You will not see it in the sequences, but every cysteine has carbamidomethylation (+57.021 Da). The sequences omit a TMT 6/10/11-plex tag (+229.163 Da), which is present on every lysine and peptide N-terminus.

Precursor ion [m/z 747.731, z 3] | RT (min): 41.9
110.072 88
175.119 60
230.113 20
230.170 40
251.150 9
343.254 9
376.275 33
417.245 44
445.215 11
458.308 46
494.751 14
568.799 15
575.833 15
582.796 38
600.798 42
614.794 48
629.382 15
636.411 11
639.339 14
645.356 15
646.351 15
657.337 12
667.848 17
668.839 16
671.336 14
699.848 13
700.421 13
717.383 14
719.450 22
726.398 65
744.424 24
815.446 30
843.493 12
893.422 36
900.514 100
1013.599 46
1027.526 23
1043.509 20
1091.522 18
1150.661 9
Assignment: AQSLADM[+15.9949]EHLGVVIDLER (99%)
Share of listed intensity explained: 63%
Cleavages seen: 11 of 17
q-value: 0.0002
Protein's organism: Oceanidesulfovibrio marinus
Measured neutral mass: 2240.171 Da
Peaks accounted for: y8+ (900.514); H immonium (110.072); p-CH4SO+++ (726.398); y1+ (175.119); b9++ (614.794); y9+ (1013.599); y3+ (417.245); cleaved tag (230.170); b6+ (815.446); y6+ (744.424); b8-CH4SO+ (1027.526); b8+ (1091.522); b4+ (629.382); y5+ (645.356); y10++ (575.833); b10++ (671.336); b5+ (700.421); b11++ (699.848); y7+ (843.493); internal HL (251.150); y10+ (1150.661)

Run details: Sampled organism(s): Oceanidesulfovibrio marinus. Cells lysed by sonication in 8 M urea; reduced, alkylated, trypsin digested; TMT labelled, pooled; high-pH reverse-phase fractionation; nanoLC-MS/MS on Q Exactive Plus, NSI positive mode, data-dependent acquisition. Experimental condition: run type: fraction series; strain: CS1; material: cells. Cleavage enzyme: trypsin. Spectra were recorded on Q Exactive Plus using HCD fragmentation.